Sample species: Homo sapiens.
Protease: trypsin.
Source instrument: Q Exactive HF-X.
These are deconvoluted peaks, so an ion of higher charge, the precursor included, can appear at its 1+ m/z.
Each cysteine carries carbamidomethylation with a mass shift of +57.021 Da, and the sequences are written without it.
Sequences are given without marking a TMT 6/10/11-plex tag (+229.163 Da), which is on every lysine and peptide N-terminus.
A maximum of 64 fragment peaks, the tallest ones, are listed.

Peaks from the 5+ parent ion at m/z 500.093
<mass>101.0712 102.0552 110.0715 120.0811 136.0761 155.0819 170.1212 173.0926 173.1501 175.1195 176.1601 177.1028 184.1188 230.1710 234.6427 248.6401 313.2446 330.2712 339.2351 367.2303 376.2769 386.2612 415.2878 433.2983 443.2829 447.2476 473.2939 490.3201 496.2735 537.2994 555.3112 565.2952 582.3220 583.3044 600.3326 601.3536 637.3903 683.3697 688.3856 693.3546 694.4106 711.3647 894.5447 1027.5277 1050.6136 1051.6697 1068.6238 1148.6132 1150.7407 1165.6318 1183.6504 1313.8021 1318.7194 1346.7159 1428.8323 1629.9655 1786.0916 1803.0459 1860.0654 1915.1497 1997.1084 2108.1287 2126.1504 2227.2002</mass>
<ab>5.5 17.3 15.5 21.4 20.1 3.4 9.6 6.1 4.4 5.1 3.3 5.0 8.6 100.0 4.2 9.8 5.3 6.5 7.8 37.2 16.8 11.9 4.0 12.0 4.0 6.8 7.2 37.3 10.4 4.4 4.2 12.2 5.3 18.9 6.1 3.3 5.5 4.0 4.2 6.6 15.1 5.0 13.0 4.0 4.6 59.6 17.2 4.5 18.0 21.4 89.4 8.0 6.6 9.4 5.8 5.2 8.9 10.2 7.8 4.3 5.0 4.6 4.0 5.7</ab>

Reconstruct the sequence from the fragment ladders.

The precursor ion at m/z 500.093 carries charge 5+, so its neutral mass is 2495.429 Da.

y series read C-terminus first; origin at water plus a proton (19.018):
y1 376.2769: +357.2591 = K(+229.16)
y2 433.2983: +57.0214 = G
y3 490.3201: +57.0218 = G
y4 637.3903: +147.0702 = F
y5 694.4106: +57.0203 = G
y6 1051.6697: +357.2591 = K(+229.16)
y7 1150.7407: +99.0710 = V
y8 1313.8021: +163.0614 = Y
y9 1428.8323: +115.0302 = D
y10 1786.0916: +357.2593 = K(+229.16)
The whole peptide (MH+) lies 710.34 above the last y ion, matching residues not identified by this step

Stepping through the b ions from the N-terminus, beginning from a proton (1.007):
b1 367.2303: +366.2230 = H with the terminal +229.16
b2 496.2735: +129.0432 = E
b3 583.3044: +87.0309 = S
b4 711.3647: +128.0603 = Q
b5 1068.6238: +357.2591 = K(+229.16)
b6 1183.6504: +115.0266 = D
b7 1346.7159: +163.0655 = Y
b9 1803.0459: +456.3300 = maybe K(+229.16) + V; order not shown
b10 1860.0654: +57.0195 = G

Record: peptide HESQKDYVKGFGGK, matched; mass 2495.431 Da, calculated.

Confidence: confident, 99%
Peak annotations: Q immonium at 101.0712; E immonium at 102.0552; H immonium at 110.0715; F immonium at 120.0811; Y immonium at 136.0761; b1(2+) at 184.1188; cleaved tag at 230.1710; b2(2+) at 248.6401; a1 at 339.2351; b1 at 367.2303; y1 at 376.2769; y2-18 at 415.2878; y2 at 433.2983; y3-17 at 473.2939; y3 at 490.3201; b2 at 496.2735; a3 at 555.3112; b3-18 at 565.2952; b3 at 583.3044; int QKD at 601.3536; y4 at 637.3903; a4 at 683.3697; int SQKD at 688.3856; b4-18 at 693.3546; y5 at 694.4106; b4 at 711.3647; b5-18 at 1050.6136; y6 at 1051.6697; b5 at 1068.6238; y7 at 1150.7407; b6-18 at 1165.6318; b6 at 1183.6504; y8 at 1313.8021; a7 at 1318.7194; b7 at 1346.7159; y9 at 1428.8323; y10 at 1786.0916; b9 at 1803.0459; b10 at 1860.0654